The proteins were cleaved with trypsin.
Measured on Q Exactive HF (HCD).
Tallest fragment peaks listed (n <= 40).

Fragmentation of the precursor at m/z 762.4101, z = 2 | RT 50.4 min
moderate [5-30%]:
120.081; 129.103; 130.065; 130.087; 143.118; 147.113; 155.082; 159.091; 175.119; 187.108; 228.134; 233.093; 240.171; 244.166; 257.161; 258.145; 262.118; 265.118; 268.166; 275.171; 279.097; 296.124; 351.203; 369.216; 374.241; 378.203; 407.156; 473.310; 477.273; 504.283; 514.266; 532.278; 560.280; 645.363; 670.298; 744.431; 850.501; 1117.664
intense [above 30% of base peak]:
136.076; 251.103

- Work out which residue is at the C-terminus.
  Lysine, i.e. K.

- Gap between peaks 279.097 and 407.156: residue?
  The gap comes to 128.059. The residue that fits is glutamine (Q), residue mass 128.059.

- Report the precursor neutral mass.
  1522.806 Da, found by subtracting 1.00728 from the m/z and multiplying the difference by 2.

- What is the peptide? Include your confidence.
  DYQPGITYIVVQK
Conf.: 99%

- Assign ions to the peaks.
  [(129.10, "y1-18"), (130.09, "y1-17"), (136.08, "imm. Y"), (147.11, "y1"), (155.08, "PG internal"), (228.13, "VQ internal"), (251.10, "a2"), (257.16, "y2-18"), (258.15, "y2-17"), (265.12, "TY internal"), (268.17, "PGI internal"), (275.17, "y2"), (279.10, "b2"), (369.22, "PGIT internal"), (374.24, "y3"), (378.20, "ITY internal"), (407.16, "b3"), (473.31, "y4"), (477.27, "TYIV internal"), (532.28, "PGITY internal"), (645.36, "PGITYI internal"), (850.50, "y7"), (1117.66, "y10")]

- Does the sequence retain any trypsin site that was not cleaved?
  None were missed.

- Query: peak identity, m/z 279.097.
  m/z: 279.097 | Ion: b2 | Description: the first 2 residues (DY), charge 1+

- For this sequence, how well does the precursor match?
  Error in ppm: +1.6 (calculated m/z 762.4088).

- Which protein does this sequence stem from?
  Protein argonaute-3 (AGO3, Q9H9G7), residues 698 to 710; it is shared, with other genes numbering 1.